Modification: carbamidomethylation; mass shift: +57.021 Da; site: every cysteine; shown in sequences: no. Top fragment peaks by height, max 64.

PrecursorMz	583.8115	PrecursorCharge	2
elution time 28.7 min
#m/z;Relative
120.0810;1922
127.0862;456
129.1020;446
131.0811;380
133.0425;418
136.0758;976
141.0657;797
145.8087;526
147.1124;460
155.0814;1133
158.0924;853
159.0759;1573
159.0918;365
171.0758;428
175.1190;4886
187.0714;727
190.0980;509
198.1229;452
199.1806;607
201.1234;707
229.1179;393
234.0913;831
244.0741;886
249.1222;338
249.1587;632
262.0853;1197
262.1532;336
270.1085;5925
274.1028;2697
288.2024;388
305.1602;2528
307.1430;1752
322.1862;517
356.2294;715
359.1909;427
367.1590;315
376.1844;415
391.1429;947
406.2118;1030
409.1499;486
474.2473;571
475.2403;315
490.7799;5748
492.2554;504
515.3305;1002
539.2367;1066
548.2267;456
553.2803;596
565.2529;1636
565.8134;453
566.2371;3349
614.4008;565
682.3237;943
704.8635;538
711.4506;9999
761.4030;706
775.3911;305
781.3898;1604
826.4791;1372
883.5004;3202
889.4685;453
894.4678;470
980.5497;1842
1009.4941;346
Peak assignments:
- y1 +R, 175.1190
- y2 +L, 288.2024
- y4 +NL, 515.3305
- y5 +V, 614.4008
- y6 +P, 711.4506
- y6²⁺, 356.2294
- y7 +D, 826.4791
- y8 +G, 883.5004
- y9 +P, 980.5497
- y9²⁺, 490.7799
- b2 +GE, 187.0714
- y1-NH3, 158.0924
- a2, 159.0759
- internal PG-CO, 127.0862
- internal PG, 155.0814
- internal PGD, 270.1085
- internal PGDP, 367.1590
Possible peptides:
#1 GEPGDPVNLLR (99%)
Calculated mass: 1165.6091 Da | Precursor error: -0.6 ppm | Share of listed intensity explained: 51% | Backbone bonds with an ion: 8 of 10 | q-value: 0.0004 | Protein match: Ficolin-3 (FCN3, O75636) | Measured neutral mass: 1165.608 Da | Stretches of unproven order: G1-E2, N8-L9
Apparently also in the isolation window: TGDIVEFVCK/2 at m/z 584.29, with y1 147.1124, b3 274.1028, y2 307.1430, y3 406.2118, y4 553.2803, y5 682.3237, y6 781.3898

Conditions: Taxon: Homo sapiens. Serum diluted in 8 M urea, reduced (DTT), alkylated (IAA), trypsin digested, SepPak desalted; 500 ng on EASY-nLC 1200 with 40 cm C18 column, Q Exactive HF, data-dependent top-15 HCD. Recorded for this sample: material: serum; clinical group: HLA-conferred type 1 diabetes risk; time: time of delivery. Enzyme used for proteolysis: trypsin. Measured on Q Exactive HF (HCD).